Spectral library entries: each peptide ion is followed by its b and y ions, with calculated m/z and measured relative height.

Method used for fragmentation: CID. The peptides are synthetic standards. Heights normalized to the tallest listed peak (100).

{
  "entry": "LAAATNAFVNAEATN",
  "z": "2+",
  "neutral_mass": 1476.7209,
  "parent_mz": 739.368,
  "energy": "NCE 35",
  "peak_list": [[234.108,10,"y2"],[256.166,5,"b3"],[305.146,10,"y3"],[327.203,7,"b4"],[428.250,5,"b5"],[434.188,15,"y4"],[505.225,20,"y5"],[542.293,20,"b6"],[613.330,41,"b7"],[619.268,100,"y6"],[718.337,61,"y7"],[760.399,29,"b8"],[859.467,90,"b9"],[865.405,63,"y8"],[936.442,22,"y9"],[973.510,22,"b10"],[1044.547,27,"b11"],[1050.485,5,"y10"],[1151.533,7,"y11"],[1173.590,39,"b12"],[1222.570,5,"y12"],[1244.627,24,"b13"],[1345.675,22,"b14"]]
}

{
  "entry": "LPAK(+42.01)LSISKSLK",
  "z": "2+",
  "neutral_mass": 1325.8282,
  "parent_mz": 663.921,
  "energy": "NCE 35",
  "peak_list": [[211.144,2,"b2"],[260.197,3,"y2"],[282.181,2,"b3"],[347.229,9,"y3"],[383.247,2,"b7++"],[452.287,20,"b4"],[475.324,4,"y4"],[523.334,6,"y9++"],[534.327,5,"b10++"],[558.853,16,"y10++"],[562.356,11,"y5"],[565.371,12,"b5"],[590.869,11,"b11++"],[607.379,100,"y11++"],[652.403,5,"b6"],[675.440,5,"y6"],[762.472,32,"y7"],[765.487,5,"b7"],[852.519,3,"b8"],[875.556,38,"y8"],[980.614,7,"b9"],[1045.662,10,"y9"],[1067.646,9,"b10"],[1116.699,15,"y10"],[1180.730,15,"b11"],[1213.751,2,"y11"]]
}

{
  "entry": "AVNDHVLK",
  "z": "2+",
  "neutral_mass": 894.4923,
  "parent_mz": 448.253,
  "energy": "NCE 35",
  "peak_list": [[147.113,7,"y1"],[171.113,18,"b2"],[260.197,10,"y2"],[285.156,3,"b3"],[359.265,6,"y3"],[363.201,48,"y6++"],[375.201,1,"b7++"],[400.183,5,"b4"],[412.735,25,"y7++"],[496.324,11,"y4"],[537.242,5,"b5"],[611.351,13,"y5"],[636.310,14,"b6"],[725.394,100,"y6"],[749.394,24,"b7"]]
}

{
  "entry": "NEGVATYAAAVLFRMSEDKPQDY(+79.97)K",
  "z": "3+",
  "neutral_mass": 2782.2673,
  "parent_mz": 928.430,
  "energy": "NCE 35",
  "peak_list": [[301.114,11,"b3"],[390.142,8,"y2"],[400.183,8,"b4"],[471.220,2,"b5"],[487.205,1,"y7++"],[505.169,2,"y3"],[572.267,2,"b6"],[595.242,1,"y9++"],[660.763,3,"y10++"],[730.281,5,"y5"],[732.386,2,"b14++"],[735.331,2,"b7"],[738.813,2,"y11++"],[797.906,3,"b15++"],[806.368,5,"b8"],[812.347,3,"y12++"],[841.422,4,"b16++"],[858.376,11,"y6"],[868.889,8,"y13++"],[877.405,5,"b9"],[905.943,6,"b17++"],[948.442,4,"b10"],[953.942,3,"y15++"],[963.457,3,"b18++"],[973.403,2,"y7"],[989.461,10,"y16++"],[1024.979,14,"y17++"],[1027.504,2,"b19++"],[1047.510,2,"b11"],[1076.031,7,"b20++"],[1106.511,15,"y18++"],[1140.060,1,"b21++"],[1157.035,28,"y19++"],[1189.477,2,"y9"],[1192.553,100,"y20++"],[1197.573,6,"b22++"],[1242.087,13,"y21++"],[1270.598,58,"y22++"],[1319.088,3,"b23++"]]
}

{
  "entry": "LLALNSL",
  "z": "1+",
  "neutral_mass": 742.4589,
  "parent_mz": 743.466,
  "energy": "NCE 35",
  "peak_list": [[227.175,5,"b2"],[298.213,18,"b3"],[333.177,6,"y3"],[411.297,19,"b4"],[446.261,13,"y4"],[517.298,26,"y5"],[525.340,30,"b5"],[612.372,100,"b6"],[630.382,6,"y6"]]
}

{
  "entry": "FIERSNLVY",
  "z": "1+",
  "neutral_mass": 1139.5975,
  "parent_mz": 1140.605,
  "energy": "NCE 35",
  "peak_list": [[390.202,2,"b3"],[508.277,1,"y4"],[546.303,22,"b4"],[633.336,7,"b5"],[747.378,19,"b6"],[751.410,74,"y6"],[860.462,37,"b7"],[880.452,7,"y7"],[959.531,100,"b8"],[993.536,2,"y8"]]
}

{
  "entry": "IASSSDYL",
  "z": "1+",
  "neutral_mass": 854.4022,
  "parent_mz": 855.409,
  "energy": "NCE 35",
  "peak_list": [[272.160,1,"b3"],[295.165,3,"y2"],[359.193,4,"b4"],[410.192,4,"y3"],[446.225,4,"b5"],[497.224,5,"y4"],[561.251,30,"b6"],[584.256,9,"y5"],[671.288,31,"y6"],[724.315,100,"b7"],[742.325,13,"y7"]]
}